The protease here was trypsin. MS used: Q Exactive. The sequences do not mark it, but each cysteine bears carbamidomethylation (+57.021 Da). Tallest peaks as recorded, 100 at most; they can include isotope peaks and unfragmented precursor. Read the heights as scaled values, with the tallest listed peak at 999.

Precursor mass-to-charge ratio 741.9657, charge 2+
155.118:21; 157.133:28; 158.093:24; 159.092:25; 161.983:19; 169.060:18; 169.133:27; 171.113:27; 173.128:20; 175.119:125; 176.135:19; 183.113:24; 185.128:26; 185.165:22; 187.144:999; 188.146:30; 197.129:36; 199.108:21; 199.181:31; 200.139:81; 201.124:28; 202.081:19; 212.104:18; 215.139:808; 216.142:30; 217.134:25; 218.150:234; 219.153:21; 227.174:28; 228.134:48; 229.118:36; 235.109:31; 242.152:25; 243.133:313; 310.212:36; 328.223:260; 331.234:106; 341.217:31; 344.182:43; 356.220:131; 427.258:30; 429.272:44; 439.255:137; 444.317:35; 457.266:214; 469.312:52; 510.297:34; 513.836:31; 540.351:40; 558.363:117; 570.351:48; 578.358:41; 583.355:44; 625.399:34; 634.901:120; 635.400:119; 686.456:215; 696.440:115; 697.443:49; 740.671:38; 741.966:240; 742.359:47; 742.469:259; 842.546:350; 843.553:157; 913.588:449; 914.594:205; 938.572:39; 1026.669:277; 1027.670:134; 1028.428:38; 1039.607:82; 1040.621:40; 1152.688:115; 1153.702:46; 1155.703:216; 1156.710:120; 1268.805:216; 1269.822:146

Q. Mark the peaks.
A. internal LA-CO (157.133), internal LA (185.128), a2 (187.144), a2 isotope (188.146), b2-H2O (197.129), internal IL-CO (199.181), y2-H2O (200.139), y2-NH3 (201.124), b2 (215.139), b2 isotope (216.142), y2 (218.150), y2 isotope (219.153), internal IL (227.174), internal NI (228.134), internal LAG (242.152), internal LE (243.133), b3-H2O (310.212), b3 (328.223), y3 (331.234), internal NIL (341.217), internal ILE (356.220), internal LELA (427.258), a4 (429.272), b4-H2O (439.255), y4 (444.317), b4 (457.266), internal KNIL (469.312), y10++ (513.836), y5 (558.363), b5 (570.351), y11++ (578.358), y12++ (634.901), y12++ isotope (635.400), y6 (686.456), precursor++ (741.966), precursor++ isotope (742.469), y8 (842.546), y8 isotope (843.553), y9 (913.588), y9 isotope (914.594), y10 (1026.669), y10 isotope (1027.670), b10 (1039.607), b11 (1152.688), y11 (1155.703), y11 isotope (1156.710), y12 (1268.805)

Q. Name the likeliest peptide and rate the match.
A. TILELAGVKNILAK
Confidence: very high, 99%